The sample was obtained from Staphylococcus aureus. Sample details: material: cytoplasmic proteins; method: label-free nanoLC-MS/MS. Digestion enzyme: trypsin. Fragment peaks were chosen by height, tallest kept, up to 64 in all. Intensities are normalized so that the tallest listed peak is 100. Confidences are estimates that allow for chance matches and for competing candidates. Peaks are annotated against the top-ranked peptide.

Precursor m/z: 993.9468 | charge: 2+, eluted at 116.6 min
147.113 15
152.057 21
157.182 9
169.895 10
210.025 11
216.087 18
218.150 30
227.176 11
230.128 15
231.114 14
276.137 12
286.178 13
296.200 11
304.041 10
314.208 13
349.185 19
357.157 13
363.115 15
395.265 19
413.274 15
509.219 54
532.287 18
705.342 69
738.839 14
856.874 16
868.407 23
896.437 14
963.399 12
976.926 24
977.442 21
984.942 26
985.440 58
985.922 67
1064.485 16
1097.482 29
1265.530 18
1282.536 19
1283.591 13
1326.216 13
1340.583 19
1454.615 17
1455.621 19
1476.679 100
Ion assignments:
* 147.113 = y_1+
* 218.150 = y_2+
* 276.137 = b_2+
* 349.185 = y_3+
* 357.157 = internal PVC[+57.0215]
* 363.115 = internal C[+57.0215]MA
* 509.219 = y_4+
* 705.342 = y_6+
* 868.407 = y_7+
* 984.942 = p-H2O++
* 985.440 = p-NH3++
* 1097.482 = y_9+
* 1265.530 = b_10-NH3+
* 1282.536 = b_10+
* 1340.583 = y_11+
* 1454.615 = y_12+
* 1455.621 = y_12+ isotope
Candidate: QFKENGWDNYPVC[+57.0215]MAK (0.99)
Modifications: carbamidomethylation on C13 | Theoretical neutral mass: 1985.8764 Da | Precursor error: +1.3 ppm | Backbone bonds with an ion: 10 of 15 | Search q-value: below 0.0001 | Organism: Staphylococcus aureus